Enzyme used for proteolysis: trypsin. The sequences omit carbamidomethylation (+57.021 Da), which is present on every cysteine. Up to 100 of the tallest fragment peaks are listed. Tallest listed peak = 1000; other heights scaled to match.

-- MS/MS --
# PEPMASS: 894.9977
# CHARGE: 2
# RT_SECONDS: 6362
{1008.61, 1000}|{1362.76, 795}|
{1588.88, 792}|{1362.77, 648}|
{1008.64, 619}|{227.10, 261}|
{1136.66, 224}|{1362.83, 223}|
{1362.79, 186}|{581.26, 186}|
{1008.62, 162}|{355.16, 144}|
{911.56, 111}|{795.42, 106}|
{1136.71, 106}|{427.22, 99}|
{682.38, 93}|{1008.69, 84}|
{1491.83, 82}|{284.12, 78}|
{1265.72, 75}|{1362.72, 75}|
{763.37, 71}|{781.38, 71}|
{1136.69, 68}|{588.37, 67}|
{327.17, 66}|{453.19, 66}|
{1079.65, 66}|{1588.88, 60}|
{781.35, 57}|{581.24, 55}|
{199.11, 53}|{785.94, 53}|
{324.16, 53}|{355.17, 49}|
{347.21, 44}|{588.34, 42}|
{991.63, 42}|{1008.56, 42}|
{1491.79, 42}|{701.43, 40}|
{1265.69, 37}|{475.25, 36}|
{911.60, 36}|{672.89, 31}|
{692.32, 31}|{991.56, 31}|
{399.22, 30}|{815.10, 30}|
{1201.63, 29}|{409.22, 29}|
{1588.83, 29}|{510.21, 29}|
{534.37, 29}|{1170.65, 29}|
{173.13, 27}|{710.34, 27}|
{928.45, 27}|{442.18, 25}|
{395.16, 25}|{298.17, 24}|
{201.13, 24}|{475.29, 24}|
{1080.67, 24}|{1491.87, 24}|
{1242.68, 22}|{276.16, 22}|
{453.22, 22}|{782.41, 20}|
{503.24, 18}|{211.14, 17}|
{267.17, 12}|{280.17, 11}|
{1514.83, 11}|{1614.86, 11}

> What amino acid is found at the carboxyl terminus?
Arginine, written R.

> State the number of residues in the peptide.
17 residues long.

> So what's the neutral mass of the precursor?
Subtract 1.00728 from the m/z and multiply the result by 2: 1787.981 Da.

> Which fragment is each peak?
276.16 is y2 +TR | 347.21 is y3 +A | 475.25 is y4 +Q | 588.34 is y5 +L | 701.43 is y6 +I | 911.56 is y8 +PI | 1008.62 is y9 +P | 1079.65 is y10 +A | 1136.66 is y11 +G | 1265.72 is y12 +E | 1362.77 is y13 +P | 1491.83 is y14 +E | 1588.88 is y15 +P | 201.13 is b2 +SL | 298.17 is b3 +P | 427.22 is b4 +E | 710.34 is b7 +PEG | 781.38 is b8 +A | 1201.63 is b12 | 1614.86 is b16 | 672.89 is y13-H2O^2 | 785.94 is y15-H2O^2 | 280.17 is b3-H2O | 692.32 is b7-H2O | 763.37 is b8-H2O | 173.13 is a2 | 399.22 is a4 | 284.12 is internal PEG | 324.16 is internal PEP | 355.16 is internal PEGA

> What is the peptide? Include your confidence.
SLPEPEGAPPIILQATR
Conf.: 99%

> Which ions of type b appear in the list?
b2, b3, b4, b7, b8, b12 and b16.

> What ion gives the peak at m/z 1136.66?
The m/z 1136.66 peak is y11, meaning the last 11 residues (GAPPIILQATR), charge 1+.

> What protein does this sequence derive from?
Uncharacterized protein (D915_003857, A0A2H1CGT0), residues 17 to 33.